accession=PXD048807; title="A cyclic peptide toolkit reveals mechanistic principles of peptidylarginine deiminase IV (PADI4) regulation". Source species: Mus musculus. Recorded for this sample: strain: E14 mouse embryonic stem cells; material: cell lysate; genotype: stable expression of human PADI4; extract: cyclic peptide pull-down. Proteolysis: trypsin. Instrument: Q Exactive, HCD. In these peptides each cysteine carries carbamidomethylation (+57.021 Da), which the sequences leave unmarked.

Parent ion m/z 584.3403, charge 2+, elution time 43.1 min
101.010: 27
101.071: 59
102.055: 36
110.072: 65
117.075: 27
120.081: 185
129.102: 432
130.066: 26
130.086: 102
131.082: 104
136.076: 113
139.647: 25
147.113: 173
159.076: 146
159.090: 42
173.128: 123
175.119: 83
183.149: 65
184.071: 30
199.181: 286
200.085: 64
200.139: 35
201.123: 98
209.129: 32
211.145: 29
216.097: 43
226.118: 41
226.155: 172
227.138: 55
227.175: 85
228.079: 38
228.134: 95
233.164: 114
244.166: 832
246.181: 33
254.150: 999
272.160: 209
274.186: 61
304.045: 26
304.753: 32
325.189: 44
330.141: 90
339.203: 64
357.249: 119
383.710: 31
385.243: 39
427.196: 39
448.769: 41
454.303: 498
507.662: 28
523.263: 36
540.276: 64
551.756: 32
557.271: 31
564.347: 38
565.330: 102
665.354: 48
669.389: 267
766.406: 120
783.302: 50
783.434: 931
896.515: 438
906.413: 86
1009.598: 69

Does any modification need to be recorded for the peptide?
No reportable modification.

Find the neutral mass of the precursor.
Taking the proton mass 1.00728 off the m/z and then multiplying by 2 gives 1166.666 Da.

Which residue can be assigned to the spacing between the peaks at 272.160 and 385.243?
Difference 113.083, in line with leucine or isoleucine (L/I) (residue mass 113.084).

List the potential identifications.
ASLINSQPLPK
Confidence: 0.99

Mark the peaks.
147.113 → y1
244.166 → y2
357.249 → y3
454.303 → y4
669.389 → y6
783.434 → y7
896.515 → y8
448.769 → y8^2+
1009.598 → y9
159.076 → b2
272.160 → b3
385.243 → b4
129.102 → y1-H2O
130.086 → y1-NH3
226.155 → y2-H2O
227.138 → y2-NH3
565.330 → y5-NH3
766.406 → y7-NH3
383.710 → y7-NH3^2+
254.150 → b3-H2O
131.082 → a2
173.128 → int SL-CO
183.149 → int PL-CO
199.181 → int LI-CO
200.139 → int IN-CO
201.123 → int SL
211.145 → int PL
216.097 → int SQ
226.118 → int QP
227.175 → int LI
228.134 → int IN
330.141 → int NSQ
339.203 → int QPL
427.196 → int NSQP
101.071 → imm. Q

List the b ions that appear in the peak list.
b2, b3 and b4.

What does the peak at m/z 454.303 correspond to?
Peak at m/z 454.303, assigned y4: the last 4 residues (PLPK), charge 1+.

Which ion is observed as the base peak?
mz=254.150; ion=b3-H2O; description=the first 3 residues (ASL), charge 1+ after loss of water

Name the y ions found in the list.
y1, y2, y3, y4, y6, y7, y8 and y9.